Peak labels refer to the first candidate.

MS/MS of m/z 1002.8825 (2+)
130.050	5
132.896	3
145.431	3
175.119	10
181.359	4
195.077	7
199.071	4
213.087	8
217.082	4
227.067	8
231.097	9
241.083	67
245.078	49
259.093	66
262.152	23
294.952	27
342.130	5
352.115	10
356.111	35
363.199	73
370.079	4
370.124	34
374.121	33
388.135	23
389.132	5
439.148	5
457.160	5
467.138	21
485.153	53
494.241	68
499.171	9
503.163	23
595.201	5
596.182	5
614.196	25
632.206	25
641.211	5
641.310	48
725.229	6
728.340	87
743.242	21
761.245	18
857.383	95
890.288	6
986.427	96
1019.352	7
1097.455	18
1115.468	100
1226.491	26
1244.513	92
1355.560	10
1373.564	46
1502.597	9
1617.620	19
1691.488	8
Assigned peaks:
y1 175.119
y2 262.152
y3 363.199
y4 494.241
y5 641.310
y6 728.340
y7 857.383
y8 986.427
y9 1115.468
y10 1244.513
y11 1373.564
y12 1502.597
y13 1617.620
b2 259.093
b3 388.135
b4 503.163
b5 632.206
b6 761.245
b7 890.288
y9-H2O 1097.455
y10-H2O 1226.491
b2-H2O 241.083
b3-H2O 370.124
b4-H2O 485.153
b5-H2O 614.196
b6-H2O 743.242
a2 231.097
internal-ES-H2O 199.071
internal-ES 217.082
internal-ED-H2O 227.067
internal-ED 245.078
internal-EED-H2O 356.111
internal-EED 374.121
Best hit: EEEDEEEEEESFMTSR - 99%
Molecular formula: C79H117N19O40S; Calculated mass: 2003.7426 Da; Intensity explained: 89%; Protein: Serine/threonine-protein phosphatase 4 regulatory subunit 2 (PPP4R2, Q9NY27); Neutral mass: 2003.750 Da

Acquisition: Species sampled: Homo sapiens. Fragmentation was done with HCD.